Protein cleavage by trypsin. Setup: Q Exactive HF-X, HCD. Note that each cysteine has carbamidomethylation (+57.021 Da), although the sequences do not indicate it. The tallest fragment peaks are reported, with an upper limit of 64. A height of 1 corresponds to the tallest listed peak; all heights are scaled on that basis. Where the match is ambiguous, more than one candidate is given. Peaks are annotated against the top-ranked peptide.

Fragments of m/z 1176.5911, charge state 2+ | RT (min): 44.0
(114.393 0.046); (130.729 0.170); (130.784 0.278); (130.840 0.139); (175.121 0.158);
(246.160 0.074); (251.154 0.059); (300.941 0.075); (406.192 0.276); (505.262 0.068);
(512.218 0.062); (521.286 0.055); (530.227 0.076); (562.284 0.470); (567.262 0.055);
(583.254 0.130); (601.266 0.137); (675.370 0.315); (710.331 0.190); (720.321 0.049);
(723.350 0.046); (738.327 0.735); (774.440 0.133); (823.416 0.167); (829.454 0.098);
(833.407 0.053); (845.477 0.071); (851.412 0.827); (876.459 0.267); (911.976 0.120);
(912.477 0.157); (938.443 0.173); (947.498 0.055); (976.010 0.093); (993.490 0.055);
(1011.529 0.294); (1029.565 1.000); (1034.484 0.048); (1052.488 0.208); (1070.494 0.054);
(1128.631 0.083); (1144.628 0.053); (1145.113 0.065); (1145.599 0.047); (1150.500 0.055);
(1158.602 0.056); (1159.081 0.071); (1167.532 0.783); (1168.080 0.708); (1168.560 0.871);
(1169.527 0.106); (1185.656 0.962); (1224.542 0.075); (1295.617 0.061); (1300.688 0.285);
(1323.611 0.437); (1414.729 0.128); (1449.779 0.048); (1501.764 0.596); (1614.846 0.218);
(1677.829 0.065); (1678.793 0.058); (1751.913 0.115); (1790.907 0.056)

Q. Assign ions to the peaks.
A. y1+ +R = 175.121 | y2+ +A = 246.160 | y3+ +C = 406.192 | y4+ +V = 505.262 | y5+ +G = 562.284 | y6+ +I = 675.370 | y7+ +V = 774.440 | y8+ +A = 845.477 | y10+ +PS = 1029.565 | y11+ +V = 1128.631 | y12+ +G = 1185.656 | y13+ +N[Deamidated] = 1300.688 | y14+ +N = 1414.729 | y15+ +S = 1501.764 | y16+ +I = 1614.846 | y17+ +H = 1751.913 | y17++ = 876.459 | y18++ +A = 911.976 | y19++ +A = 947.498 | y20++ +G = 976.010 | y21++ +A = 1011.529 | b7+ = 530.227 | b8+ +A = 601.266 | b9+ +H = 738.327 | b10+ +I = 851.412 | b11+ +S = 938.443 | b12+ +N = 1052.488 | b14+ +N[Deamidated]G = 1224.542 | b15+ +V = 1323.611 | b20+ = 1790.907 | b7-H2O+ = 512.218 | b8-H2O+ = 583.254 | b9-H2O+ = 720.321 | b10-H2O+ = 833.407 | b12-H2O+ = 1034.484 | b13-NH3+ = 1150.500 | a9+ = 710.331 | a10+ = 823.416 | a15+ = 1295.617 | parent-NH3++ = 1168.080 | HI internal = 251.154 | y18++ iso1 = 912.477

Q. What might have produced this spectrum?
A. GGTDAGAAHISNN[Deamidated]GVPSAVIGVCAR
How sure: 99%

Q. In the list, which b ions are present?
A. b7, b8, b9, b10, b11, b12, b14, b15 and b20.

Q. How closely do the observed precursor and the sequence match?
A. Calculation gives m/z 1176.5717, hence an error of +16.5 ppm.

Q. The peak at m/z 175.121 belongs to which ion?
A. The peak at m/z 175.121 is assigned to y1+, which represents the last residue (R), charge 1+.

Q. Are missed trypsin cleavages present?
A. It has none.